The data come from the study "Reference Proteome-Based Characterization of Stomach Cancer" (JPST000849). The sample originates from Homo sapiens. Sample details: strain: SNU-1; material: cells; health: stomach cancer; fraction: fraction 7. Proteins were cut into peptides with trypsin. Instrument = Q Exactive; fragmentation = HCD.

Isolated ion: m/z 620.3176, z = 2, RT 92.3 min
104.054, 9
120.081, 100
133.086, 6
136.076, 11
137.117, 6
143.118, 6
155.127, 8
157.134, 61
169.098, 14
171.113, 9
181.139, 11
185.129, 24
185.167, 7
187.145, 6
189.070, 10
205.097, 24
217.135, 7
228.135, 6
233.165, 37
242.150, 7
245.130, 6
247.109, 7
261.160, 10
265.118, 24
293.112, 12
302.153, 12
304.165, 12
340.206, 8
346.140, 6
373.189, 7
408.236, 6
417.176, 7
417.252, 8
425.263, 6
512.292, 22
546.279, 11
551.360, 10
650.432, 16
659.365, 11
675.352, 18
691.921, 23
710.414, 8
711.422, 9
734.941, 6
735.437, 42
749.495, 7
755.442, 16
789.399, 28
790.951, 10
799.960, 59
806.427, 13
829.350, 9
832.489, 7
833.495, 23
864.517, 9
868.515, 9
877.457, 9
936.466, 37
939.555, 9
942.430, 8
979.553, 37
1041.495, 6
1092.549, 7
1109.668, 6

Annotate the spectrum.
181.139: y1 | 425.263: y3 | 512.292: y4 | 675.352: y5 | 789.399: y6 | 936.466: y7 | 1092.549: y9 | 205.097: b2 | 304.165: b3 | 408.236: y3-17 | 120.081: imm. F | 136.076: imm. Y

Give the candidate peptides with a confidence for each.
#1 FGVFNYSPFR(+6)	secure, 99%

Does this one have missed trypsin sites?
No site was missed.

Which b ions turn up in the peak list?
b2 and b3.

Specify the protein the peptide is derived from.
MYND-type zinc finger-containing chromatin reader ZMYND8 (ZMYND8, Q9ULU4), residues 357 to 366.

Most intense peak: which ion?
m/z 120.081 = imm. F; the immonium ion of phenylalanine.